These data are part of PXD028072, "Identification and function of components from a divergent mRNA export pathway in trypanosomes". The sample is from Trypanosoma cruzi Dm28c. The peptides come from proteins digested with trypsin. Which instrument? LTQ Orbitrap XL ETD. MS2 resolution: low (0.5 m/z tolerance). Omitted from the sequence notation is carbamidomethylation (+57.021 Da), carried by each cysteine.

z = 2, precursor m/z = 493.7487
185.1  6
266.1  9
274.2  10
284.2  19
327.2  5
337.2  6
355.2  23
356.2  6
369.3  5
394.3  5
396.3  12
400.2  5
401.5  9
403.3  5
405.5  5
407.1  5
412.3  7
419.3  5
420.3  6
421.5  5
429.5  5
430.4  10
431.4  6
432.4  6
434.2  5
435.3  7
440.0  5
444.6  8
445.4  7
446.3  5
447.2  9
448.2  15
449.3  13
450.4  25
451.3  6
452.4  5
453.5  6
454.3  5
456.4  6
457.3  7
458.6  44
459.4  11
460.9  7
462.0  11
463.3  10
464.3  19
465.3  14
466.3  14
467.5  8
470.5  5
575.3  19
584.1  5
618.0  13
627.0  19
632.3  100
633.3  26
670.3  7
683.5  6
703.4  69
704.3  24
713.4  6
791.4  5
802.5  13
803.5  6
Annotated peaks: b2 at 185.1; b3-H2O at 266.1; y2 at 274.2; b3 at 284.2; a4 at 327.2; b4-H2O at 337.2; b4 at 355.2; b4 isotope at 356.2; b5-H2O at 394.3; y3 at 403.3; b5 at 412.3; y9^2 at 450.4; y5 at 575.3; y6 at 632.3; y6 isotope at 633.3; y7 at 703.4; y7 isotope at 704.3; b8 at 713.4; y8 at 802.5; y8 isotope at 803.5
Peptide: SPVAGGDEVR
Estimated confidence: 99%
Modifications: none
Formula: C40H67N13O16
Backbone bonds with an ion: 7 of 9
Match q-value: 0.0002
Species: Trypanosoma cruzi